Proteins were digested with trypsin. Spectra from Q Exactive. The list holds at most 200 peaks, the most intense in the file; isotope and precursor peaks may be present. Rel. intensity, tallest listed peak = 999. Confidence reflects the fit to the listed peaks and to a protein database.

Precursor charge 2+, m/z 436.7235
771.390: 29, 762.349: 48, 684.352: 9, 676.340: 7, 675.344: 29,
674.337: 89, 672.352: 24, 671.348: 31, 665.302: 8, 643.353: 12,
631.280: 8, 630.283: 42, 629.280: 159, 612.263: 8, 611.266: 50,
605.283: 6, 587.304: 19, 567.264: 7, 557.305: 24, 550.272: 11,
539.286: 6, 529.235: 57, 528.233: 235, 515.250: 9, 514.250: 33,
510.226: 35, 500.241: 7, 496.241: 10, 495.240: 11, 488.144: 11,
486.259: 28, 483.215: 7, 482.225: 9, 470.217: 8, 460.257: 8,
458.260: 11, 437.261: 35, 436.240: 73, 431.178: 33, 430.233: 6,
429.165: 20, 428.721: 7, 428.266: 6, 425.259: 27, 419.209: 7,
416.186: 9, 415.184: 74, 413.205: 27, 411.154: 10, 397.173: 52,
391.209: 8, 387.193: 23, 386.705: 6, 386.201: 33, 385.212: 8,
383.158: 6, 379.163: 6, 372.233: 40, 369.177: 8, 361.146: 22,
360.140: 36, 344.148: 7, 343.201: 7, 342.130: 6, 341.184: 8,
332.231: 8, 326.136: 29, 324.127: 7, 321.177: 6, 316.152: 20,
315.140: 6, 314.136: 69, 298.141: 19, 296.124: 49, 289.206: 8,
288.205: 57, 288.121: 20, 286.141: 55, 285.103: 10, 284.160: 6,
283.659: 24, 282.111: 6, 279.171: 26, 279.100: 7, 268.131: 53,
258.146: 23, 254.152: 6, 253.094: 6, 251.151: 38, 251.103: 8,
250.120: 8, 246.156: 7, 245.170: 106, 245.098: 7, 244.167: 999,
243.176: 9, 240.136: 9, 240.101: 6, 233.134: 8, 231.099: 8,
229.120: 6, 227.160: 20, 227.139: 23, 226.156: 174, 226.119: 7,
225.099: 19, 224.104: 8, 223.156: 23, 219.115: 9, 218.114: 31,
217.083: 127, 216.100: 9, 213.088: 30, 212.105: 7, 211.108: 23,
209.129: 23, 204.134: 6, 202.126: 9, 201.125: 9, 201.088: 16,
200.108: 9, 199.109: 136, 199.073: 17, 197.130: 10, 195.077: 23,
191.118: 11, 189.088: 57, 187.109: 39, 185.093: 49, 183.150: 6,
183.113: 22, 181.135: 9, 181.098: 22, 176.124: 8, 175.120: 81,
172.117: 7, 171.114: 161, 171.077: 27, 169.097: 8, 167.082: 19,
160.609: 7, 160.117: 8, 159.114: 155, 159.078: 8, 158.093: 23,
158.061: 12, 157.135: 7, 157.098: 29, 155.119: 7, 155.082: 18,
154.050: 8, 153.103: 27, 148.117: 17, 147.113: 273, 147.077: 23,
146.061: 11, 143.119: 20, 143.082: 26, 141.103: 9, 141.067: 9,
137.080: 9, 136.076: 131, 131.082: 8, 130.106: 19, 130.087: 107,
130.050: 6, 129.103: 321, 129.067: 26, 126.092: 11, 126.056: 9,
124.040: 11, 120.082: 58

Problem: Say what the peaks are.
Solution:
  129.103 y1-H2O
  130.087 y1-NH3
  130.106 y1-H2O 13C
  147.113 y1
  148.117 y1 13C
  157.098 int(PS-CO)
  167.082 int(PS-H2O)
  171.114 a2
  172.117 a2 13C
  181.098 b2-H2O
  185.093 int(PS)
  189.088 int(SE-CO)
  199.073 int(SE-H2O)
  199.109 b2
  201.125 int(EV-CO)
  211.108 int(EV-H2O)
  213.088 int(DP)
  217.083 int(SE)
  226.156 y2-H2O
  227.139 y2-NH3
  227.160 y2-H2O 13C
  229.120 int(EV)
  244.167 y2
  245.170 y2 13C
  258.146 a3
  268.131 b3-H2O
  286.141 b3
  296.124 int(PSE-H2O)
  298.141 int(SEV-H2O)
  314.136 int(PSE)
  315.140 int(PSE) 13C
  316.152 int(SEV)
  326.136 int(EVD-H2O)
  341.184 y3-H2O
  344.148 int(EVD)
  386.201 y7++
  386.705 y7++ 13C
  397.173 b4-H2O
  413.205 int(PSEV)
  415.184 b4
  416.186 b4 13C
  431.178 int(SEVD)
  458.260 y4
  486.259 a5
  514.250 b5
  515.250 b5 13C
  528.233 int(PSEVD)
  529.235 int(PSEVD) 13C
  587.304 y5
  611.266 b6-H2O
  629.280 b6
  630.283 b6 13C
  674.337 y6
  675.344 y6 13C
  771.390 y7

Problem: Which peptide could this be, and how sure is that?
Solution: TPSEVDPK
Estimated confidence: 0.99

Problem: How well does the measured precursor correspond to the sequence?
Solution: theoretical_mz=436.7216; error=+4.3 ppm.